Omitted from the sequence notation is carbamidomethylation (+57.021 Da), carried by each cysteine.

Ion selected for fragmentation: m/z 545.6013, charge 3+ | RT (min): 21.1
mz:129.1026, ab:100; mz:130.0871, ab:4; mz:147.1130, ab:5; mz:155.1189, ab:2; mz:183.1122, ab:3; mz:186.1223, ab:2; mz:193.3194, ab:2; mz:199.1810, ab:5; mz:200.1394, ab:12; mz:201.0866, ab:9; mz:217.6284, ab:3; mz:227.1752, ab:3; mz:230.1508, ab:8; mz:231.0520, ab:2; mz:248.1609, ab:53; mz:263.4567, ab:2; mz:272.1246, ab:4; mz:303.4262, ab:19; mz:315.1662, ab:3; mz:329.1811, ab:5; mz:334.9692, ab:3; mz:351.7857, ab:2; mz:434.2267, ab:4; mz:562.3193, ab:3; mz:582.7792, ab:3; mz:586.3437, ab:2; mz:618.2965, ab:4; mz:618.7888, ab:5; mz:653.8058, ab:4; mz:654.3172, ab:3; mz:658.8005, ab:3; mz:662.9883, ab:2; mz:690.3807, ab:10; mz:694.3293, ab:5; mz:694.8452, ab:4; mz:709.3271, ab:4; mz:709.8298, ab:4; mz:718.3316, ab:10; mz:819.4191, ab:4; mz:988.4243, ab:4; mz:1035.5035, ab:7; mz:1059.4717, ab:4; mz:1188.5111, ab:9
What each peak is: 147.1130: y1+ | 248.1609: y2+ | 434.2267: y4+ | 562.3193: y5+ | 690.3807: y7+ | 819.4191: y8+ | 1035.5035: y10+ | 582.7792: y11++ | 618.2965: y12++ | 653.8058: y13++ | 718.3316: y14++ | 200.1394: b2+ | 329.1811: b3+ | 694.3293: b14++ | 129.1026: y1-H2O+ | 130.0871: y1-NH3+ | 230.1508: y2-H2O+ | 709.3271: y14-H2O++ | 709.8298: y14-NH3++ | 183.1122: b2-NH3+ | 201.0866: internal EA | 272.1246: internal EAA | 315.1662: internal KAD
Assignment: AKEAAESEEGAKADTK
Certainty: confident
Alternative assignments: n/a
Calculated monoisotopic mass: 1633.7795 Da; Precursor mass error: +1.6 ppm; Bonds covered: 11 of 15; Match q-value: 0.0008; Organism: Drosophila virilis

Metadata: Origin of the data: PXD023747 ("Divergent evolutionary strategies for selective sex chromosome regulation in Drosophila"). Biological source: Drosophila virilis. Conditions of this sample: treatment: FLAG pull-down of MSL2vir-FLAG; extract: anti-FLAG affinity purification, on-bead tryptic digest. Protein digestion was performed with trypsin. Mass spectrometer Q Exactive HF, fragmentation HCD.